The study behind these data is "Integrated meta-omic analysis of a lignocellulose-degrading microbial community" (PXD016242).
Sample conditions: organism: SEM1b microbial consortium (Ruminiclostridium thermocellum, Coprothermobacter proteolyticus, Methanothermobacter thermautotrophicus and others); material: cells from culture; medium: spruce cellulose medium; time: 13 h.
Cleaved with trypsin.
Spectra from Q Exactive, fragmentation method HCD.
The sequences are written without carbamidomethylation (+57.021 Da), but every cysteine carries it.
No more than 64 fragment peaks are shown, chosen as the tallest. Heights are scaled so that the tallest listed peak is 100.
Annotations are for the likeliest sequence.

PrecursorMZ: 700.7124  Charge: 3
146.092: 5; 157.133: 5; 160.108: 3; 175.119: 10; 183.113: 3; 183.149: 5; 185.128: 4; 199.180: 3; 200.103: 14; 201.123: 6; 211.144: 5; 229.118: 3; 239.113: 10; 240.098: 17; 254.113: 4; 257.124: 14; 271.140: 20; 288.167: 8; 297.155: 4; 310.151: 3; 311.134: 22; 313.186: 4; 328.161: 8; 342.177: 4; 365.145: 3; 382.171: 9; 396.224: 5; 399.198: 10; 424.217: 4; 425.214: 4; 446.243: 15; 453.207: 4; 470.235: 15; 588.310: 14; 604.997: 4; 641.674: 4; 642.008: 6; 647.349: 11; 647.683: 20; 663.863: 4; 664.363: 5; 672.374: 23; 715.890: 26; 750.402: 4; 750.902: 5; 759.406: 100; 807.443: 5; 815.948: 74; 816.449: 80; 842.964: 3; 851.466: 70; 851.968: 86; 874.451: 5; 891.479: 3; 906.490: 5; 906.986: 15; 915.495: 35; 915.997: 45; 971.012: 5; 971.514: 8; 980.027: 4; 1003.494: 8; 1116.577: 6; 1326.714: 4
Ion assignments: 175.12 -> y1, 588.31 -> y6, 891.48 -> y8, 446.24 -> y8^2+, 672.37 -> y12^2+, 715.89 -> y13^2+, 759.41 -> y14^2+, 815.95 -> y15^2+, 851.47 -> y16^2+, 915.50 -> y17^2+, 271.14 -> b3, 399.20 -> b4, 470.24 -> b5, 874.45 -> y8-NH3, 1003.49 -> y9-NH3, 1116.58 -> y10-NH3, 1326.71 -> y12-NH3, 663.86 -> y12-NH3^2+, 750.40 -> y14-H2O^2+, 807.44 -> y15-NH3^2+, 906.49 -> y17-H2O^2+, 906.99 -> y17-NH3^2+, 971.01 -> y18-NH3^2+, 254.11 -> b3-NH3, 382.17 -> b4-NH3, 453.21 -> b5-NH3, 157.13 -> internal AI-CO, 183.11 -> internal IS-H2O, 183.15 -> internal PL-CO, 185.13 -> internal AI, 200.10 -> internal AQ, 201.12 -> internal IS, 211.14 -> internal PL, 257.12 -> internal QQ, 313.19 -> internal QAI, 328.16 -> internal AQQ, 664.36 -> y12-NH3^2+ isotope, 750.90 -> y14-H2O^2+ isotope, 816.45 -> y15^2+ isotope, 851.97 -> y16^2+ isotope, 916.00 -> y17^2+ isotope, 971.51 -> y18-NH3^2+ isotope
Suggested sequence: AAQQAISSPLLEFRPTGASR (0.90)
Formula: C91H150N28O29
Precursor error: +1.4 ppm
Matched intensity: 84%
Bond coverage: 9 of 19
From protein: Cell division protein FtsZ (ftsZ, B5Y8D3)
Residues: 243-262
Taxon: Coprothermobacter proteolyticus
Neutral mass: 2099.115 Da